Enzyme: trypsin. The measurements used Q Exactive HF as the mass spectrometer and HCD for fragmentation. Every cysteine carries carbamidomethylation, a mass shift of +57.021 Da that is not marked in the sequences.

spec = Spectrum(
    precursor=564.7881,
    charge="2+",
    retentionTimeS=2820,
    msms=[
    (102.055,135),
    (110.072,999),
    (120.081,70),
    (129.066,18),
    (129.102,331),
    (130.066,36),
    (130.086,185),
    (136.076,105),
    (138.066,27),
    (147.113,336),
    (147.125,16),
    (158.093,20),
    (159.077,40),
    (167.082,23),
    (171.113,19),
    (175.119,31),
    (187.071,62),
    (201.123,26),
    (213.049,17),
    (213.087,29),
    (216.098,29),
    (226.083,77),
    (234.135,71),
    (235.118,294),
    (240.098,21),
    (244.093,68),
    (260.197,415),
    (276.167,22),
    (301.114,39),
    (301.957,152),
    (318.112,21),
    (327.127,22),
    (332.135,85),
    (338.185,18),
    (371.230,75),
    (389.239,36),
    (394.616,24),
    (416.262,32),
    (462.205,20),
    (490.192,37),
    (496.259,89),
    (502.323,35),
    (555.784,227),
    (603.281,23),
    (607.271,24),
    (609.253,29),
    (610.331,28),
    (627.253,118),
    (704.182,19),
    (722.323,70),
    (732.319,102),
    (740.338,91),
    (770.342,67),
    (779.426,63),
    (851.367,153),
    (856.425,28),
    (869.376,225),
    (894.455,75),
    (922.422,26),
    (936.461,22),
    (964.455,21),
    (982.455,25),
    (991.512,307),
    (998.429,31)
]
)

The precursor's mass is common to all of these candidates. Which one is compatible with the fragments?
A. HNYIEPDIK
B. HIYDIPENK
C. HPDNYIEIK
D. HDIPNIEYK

C

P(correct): 99%
Peak labels: 102.055 imm E, 110.072 imm H, 129.102 y1-H2O+, 130.086 y1-NH3+, 136.076 imm Y, 147.113 y1+, 213.087 internal PD, 235.118 b2+, 260.197 y2+, 327.127 internal PDN, 332.135 b3-H2O+, 371.230 y3-H2O+, 389.239 y3+, 490.192 internal PDNY, 496.259 y8++, 502.323 y4+, 555.784 precursor-H2O++, 603.281 internal PDNYI, 627.253 b5+, 722.323 b6-H2O+, 732.319 internal PDNYIE, 740.338 b6+, 779.426 y6+, 851.367 b7-H2O+, 869.376 b7+, 894.455 y7+, 964.455 b8-H2O+, 982.455 b8+, 991.512 y8+